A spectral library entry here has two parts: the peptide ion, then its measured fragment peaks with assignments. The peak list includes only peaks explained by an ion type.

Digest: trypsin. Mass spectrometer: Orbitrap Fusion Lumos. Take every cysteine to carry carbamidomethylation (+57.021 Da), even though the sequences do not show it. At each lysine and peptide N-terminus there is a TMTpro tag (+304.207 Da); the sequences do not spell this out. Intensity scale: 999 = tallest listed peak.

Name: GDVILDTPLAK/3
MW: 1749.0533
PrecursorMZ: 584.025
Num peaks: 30
183.149 171 internal PL-CO
201.124 25 internal LD-CO
211.144 126 internal PL
217.082 35 internal DT
229.118 82 internal LD
282.181 36 internal PLA
305.214 79 intact tag
312.155 48 internal LDT-H2O
330.165 24 internal LDT
342.202 44 internal ILD
362.235 25 b1
366.750 207 y4^2
451.319 512 y1
465.783 19 y6-H2O^2
477.262 377 b2
522.356 819 y2
548.335 51 a3
576.330 999 b3
635.440 386 y3
661.416 75 a4
689.414 992 b4
732.493 498 y4
774.506 14 a5
802.498 175 b5
833.542 26 y5
917.523 356 b6
930.558 16 y6-H2O
948.566 30 y6
1000.561 111 b7-H2O
1018.577 61 b7
Estimated confidence: confident

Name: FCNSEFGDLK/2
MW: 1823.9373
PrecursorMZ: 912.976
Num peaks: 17
305.214 371 intact tag
424.288 232 a1
451.320 666 y1
452.282 399 b1
564.403 999 y2
726.353 180 b3
736.451 425 y4
813.387 128 b4
883.519 382 y5
903.977 182 precursor-H2O^2
904.460 160 precursor-NH3^2
942.429 570 b5
1012.566 221 y6
1089.500 285 b6
1099.589 225 y7
1261.542 733 b8
1373.674 221 y9
Estimated confidence: confident

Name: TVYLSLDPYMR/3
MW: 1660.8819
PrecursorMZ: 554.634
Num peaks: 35
136.075 272 imm Y
173.128 96 internal LS-CO
175.118 79 y1
201.123 56 internal LS
233.128 54 internal PY-CO
261.122 49 internal PY
283.641 49 y4^2
289.131 37 y2-NH3
305.213 19 intact tag
306.159 40 y2
316.149 21 internal SLD
376.148 13 internal DPY
378.266 27 a1
392.162 15 internal PYM
406.261 247 b1
452.194 27 y3-NH3
469.222 64 y3
477.333 70 a2
487.318 70 b2-H2O
505.329 590 b2
548.264 15 y4-H2O
549.246 85 y4-NH3
566.273 999 y4
640.397 98 a3
650.384 16 b3-H2O
664.274 22 y5-NH3
668.392 575 b3
681.300 104 y5
753.481 20 a4
781.476 93 b4
794.384 40 y6
850.497 97 b5-H2O
868.504 54 b5
881.414 120 y7
994.501 34 y8
Estimated confidence: confident

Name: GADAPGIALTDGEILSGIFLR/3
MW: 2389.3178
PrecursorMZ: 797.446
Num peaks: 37
155.081 45 internal PG
175.118 88 y1
185.128 34 internal IA
217.082 34 internal TD
268.164 51 internal PGI
274.104 27 internal TDG
286.176 26 internal ALT
288.203 47 y2
318.180 25 internal GIF
339.201 87 internal APGI
403.146 39 internal TDGE
418.245 47 y3-NH3
433.271 30 b2
435.270 139 y3
443.249 46 internal EILS
548.300 288 b3
548.354 46 y4
605.375 244 y5
619.335 734 b4
692.407 351 y6
755.397 24 b6-H2O
773.409 999 b6
805.490 413 y7
858.500 94 a7
886.493 343 b7
918.575 269 y8
957.529 307 b8
1047.616 81 y9
1070.616 92 b9
1104.638 411 y10
1201.652 25 y11-H2O
1219.663 292 y11
1302.698 42 y12-H2O
1320.712 336 y12
1433.795 129 y13
1486.828 34 y14-H2O
1504.830 65 y14
Estimated confidence: confident

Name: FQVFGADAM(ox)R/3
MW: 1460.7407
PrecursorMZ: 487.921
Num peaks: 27
120.080 556 imm F
175.119 76 y1
205.097 42 internal FG
244.092 21 internal GAD
258.156 13 y2-CH4SO
305.128 14 y2-NH3
305.214 113 intact tag
315.129 18 internal GADA
322.153 17 y2
329.192 209 y3-CH4SO
391.161 16 internal FGAD
393.190 103 y3
424.287 100 a1
444.219 128 y4-CH4SO
452.282 649 b1
508.217 86 y4
515.257 119 y5-CH4SO
552.346 120 a2
572.277 708 y6-CH4SO
579.254 86 y5
580.340 999 b2
636.275 397 y6
679.408 368 b3
719.345 429 y7-CH4SO
783.342 122 y7
818.412 52 y8-CH4SO
882.414 17 y8
Estimated confidence: confident

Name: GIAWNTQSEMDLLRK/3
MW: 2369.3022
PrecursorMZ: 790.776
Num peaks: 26
305.214 426 intact tag
362.236 434 b1
417.297 711 y4^2
447.326 256 a2
451.320 699 y1
475.319 756 b2
540.330 195 y6^2
546.356 999 b3
590.395 213 y2-NH3
712.401 179 y9^2
732.435 386 b4
785.103 272 precursor-NH3^3
819.944 146 y11^2
833.587 432 y4
846.480 271 b5
912.983 257 y12^2
913.488 315 y12^2 M+1
947.523 160 b6
948.505 359 y13^2
1295.731 409 y8
1423.792 231 y9
1524.833 288 y10
1537.717 200 b11
1638.880 321 y11
1824.951 190 y12
1825.969 285 y12 M+1
Estimated confidence: confident